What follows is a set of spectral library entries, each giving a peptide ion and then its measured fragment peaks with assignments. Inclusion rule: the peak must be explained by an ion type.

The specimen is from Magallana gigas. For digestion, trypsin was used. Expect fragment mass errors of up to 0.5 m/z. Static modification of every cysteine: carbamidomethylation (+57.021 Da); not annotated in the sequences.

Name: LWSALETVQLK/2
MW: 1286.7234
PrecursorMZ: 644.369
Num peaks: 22
260.21 87 y2
272.22 61 a2
300.28 196 b2
388.37 73 y3
440.38 64 b4-H2O
487.33 127 y4
553.43 68 b5-H2O
571.34 121 b5
588.42 151 y5
635.49 999 precursor-H2O²⁺
700.50 126 b6
717.48 321 y6
718.53 76 y6 13C
783.42 101 b7-H2O
801.54 74 b7
830.54 184 y7
900.51 60 b8
901.52 126 y8
970.55 61 y9-H2O
988.50 707 y9
989.57 153 y9 13C
1141.57 63 b10
Match probability: 99%

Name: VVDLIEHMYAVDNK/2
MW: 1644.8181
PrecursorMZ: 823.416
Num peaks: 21
261.17 280 y2
376.34 470 y3
546.39 381 y5
667.09 552 y11²⁺
709.34 504 y6
724.50 634 y12²⁺
806.41 866 b7
807.38 309 b7 13C
814.26 886 precursor-H2O²⁺
840.36 295 y7
937.47 376 b8
977.43 687 y8
978.45 340 y8 13C
1072.57 317 a9
1100.40 572 b9
1106.49 888 y9
1107.58 359 y9 13C
1270.63 703 b11
1271.69 593 b11 13C
1385.68 999 b12
1386.63 514 b12 13C
Match probability: 99%